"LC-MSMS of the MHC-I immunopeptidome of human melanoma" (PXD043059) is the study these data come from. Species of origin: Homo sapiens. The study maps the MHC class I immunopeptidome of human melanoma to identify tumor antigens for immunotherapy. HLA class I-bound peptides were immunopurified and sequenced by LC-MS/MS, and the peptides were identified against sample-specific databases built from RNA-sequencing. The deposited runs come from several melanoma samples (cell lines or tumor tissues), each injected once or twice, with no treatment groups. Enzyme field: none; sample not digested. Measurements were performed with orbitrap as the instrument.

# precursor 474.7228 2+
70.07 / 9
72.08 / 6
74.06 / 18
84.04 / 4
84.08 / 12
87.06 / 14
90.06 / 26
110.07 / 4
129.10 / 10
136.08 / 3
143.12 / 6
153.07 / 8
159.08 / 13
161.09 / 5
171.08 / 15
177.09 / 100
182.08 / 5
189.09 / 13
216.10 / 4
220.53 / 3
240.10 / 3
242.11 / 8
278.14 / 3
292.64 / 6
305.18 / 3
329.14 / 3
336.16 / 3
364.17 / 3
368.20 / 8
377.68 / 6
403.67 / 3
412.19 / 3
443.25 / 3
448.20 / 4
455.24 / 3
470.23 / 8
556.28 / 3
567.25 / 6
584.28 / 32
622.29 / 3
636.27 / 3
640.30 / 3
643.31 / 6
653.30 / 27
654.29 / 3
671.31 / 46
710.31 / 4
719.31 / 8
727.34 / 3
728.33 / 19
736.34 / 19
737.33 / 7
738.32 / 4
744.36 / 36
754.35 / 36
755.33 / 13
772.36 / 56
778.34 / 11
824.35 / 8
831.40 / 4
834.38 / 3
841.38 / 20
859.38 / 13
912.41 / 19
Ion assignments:
90.06 → y1
177.09 → y2
278.14 → y3
737.33 → y7
834.38 → y8
368.20 → b3
455.24 → b4
584.28 → b5
292.64 → b5^2+
671.31 → b6
336.16 → b6^2+
772.36 → b7
859.38 → b8
159.08 → y2-H2O
567.25 → b5-NH3
653.30 → b6-H2O
654.29 → b6-NH3
754.35 → b7-H2O
755.33 → b7-NH3
377.68 → b7-H2O^2+
841.38 → b8-H2O
87.06 → a1
556.28 → a5
643.31 → a6
831.40 → a8
161.09 → ST-CO internal
171.08 → ST-H2O internal
189.09 → ST internal
470.23 → PRSE internal
70.07 → P immonium
74.06 → T immonium
84.04 → E-H2O immonium
Call: NPRSESTSA (confidence 0.99)
PTMs: none
Formula: C36H61N13O17
Calculated mass: 947.4308 Da
Precursor mass error: +0.2 ppm
Intensity explained: 69%
Bond coverage: 8 of 8
Organism: Homo sapiens
Neutral mass: 947.431 Da
Residues whose order the peaks leave open: none